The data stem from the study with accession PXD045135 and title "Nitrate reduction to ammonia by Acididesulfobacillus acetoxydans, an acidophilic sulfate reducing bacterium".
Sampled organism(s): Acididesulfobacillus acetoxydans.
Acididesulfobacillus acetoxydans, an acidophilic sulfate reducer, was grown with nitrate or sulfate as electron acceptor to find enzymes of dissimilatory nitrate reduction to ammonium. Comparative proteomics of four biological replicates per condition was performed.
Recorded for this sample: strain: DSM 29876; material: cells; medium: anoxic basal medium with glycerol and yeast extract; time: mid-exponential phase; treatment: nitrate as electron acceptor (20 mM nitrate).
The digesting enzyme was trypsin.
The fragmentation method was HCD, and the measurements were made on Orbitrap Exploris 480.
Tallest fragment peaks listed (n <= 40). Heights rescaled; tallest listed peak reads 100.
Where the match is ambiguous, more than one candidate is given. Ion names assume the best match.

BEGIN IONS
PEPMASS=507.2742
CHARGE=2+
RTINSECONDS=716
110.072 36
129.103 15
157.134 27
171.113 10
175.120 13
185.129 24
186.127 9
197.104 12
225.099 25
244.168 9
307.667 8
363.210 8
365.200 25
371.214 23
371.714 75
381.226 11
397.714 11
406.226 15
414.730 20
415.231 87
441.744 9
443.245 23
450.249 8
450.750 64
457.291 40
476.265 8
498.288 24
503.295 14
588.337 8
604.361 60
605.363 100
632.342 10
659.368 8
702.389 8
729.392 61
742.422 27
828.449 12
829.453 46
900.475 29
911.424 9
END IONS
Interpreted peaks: 175.120 -> y1 +R; 503.295 -> y4 +QSL; 632.342 -> y5 +E; 729.392 -> y6 +P; 365.200 -> y6(2+); 171.113 -> b2 +LG; 307.667 -> y5-18(2+)
Hits:
- LGNPEQSLR - fairly high, 90%
Chemical formula: C42H72N14O15
Calculated mass: 1012.5302 Da
Precursor error: +3.6 ppm
Protein: tetrahydrofolate synthase (DEACI_0067, A0A8S0Y1E5)
Protein positions: 151-159
Taxon: Acididesulfobacillus acetoxydans
Order not shown by the fragments: L1-G2, Q6-L8